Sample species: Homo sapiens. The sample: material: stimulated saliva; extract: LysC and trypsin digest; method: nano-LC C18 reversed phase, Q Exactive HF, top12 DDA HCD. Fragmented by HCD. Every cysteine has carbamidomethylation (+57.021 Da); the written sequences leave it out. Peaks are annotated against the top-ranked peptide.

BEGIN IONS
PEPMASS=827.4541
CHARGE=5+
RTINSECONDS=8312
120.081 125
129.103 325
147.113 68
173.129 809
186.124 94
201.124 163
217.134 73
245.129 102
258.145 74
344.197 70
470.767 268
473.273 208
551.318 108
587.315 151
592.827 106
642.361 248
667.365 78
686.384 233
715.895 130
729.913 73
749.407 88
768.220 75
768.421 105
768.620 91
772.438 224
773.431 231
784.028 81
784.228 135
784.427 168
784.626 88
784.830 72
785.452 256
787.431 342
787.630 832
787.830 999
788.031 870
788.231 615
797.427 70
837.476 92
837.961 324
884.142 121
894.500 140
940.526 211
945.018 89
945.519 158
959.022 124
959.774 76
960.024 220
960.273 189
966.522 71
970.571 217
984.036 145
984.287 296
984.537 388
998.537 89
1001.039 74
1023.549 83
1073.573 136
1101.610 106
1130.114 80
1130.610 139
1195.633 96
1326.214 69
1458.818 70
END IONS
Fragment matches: y1 +K = 147.113, y4 +PTQ = 473.273, y5 +N = 587.315, y6 +V = 686.384, y7 +V = 785.452, y9 +GK = 970.571, y10 +M = 1101.610, y13 +PLF = 1458.818, y13²⁺ = 729.913, y14²⁺ +S = 773.431, y15²⁺ +K = 837.476, y17²⁺ +NT = 945.018, y19²⁺ +EQ = 1073.573, y20²⁺ +I = 1130.114, y21²⁺ +M = 1195.633, y21³⁺ = 797.427, y23³⁺ +FL = 884.142, y26³⁺ +PFV = 998.537, y34⁵⁺ = 787.431, b2 +SI = 201.124, y1-H2O = 129.103, y2-NH3 = 258.145, y7-NH3 = 768.421, a2 = 173.129, internal PFV = 344.197, internal PPEVK = 551.318, imm(F) = 120.081, y34⁵⁺ isotope = 787.630, y34⁵⁺ 2nd isotope = 787.830, y34⁵⁺ 3rd isotope = 788.031, y17²⁺ isotope = 945.519, y20²⁺ isotope = 1130.610
Likeliest peptide: SIPPEVKFNKPFVFLMIEQNTKSPLFMGKVVNPTQK (prob. 90%)
Chemical formula: C193H306N46O50S2; Precursor mass error: +2.0 ppm; Share of listed intensity explained: 59%; Protein match: Alpha-1-antitrypsin (SERPINA1, P01009); Location: 383-418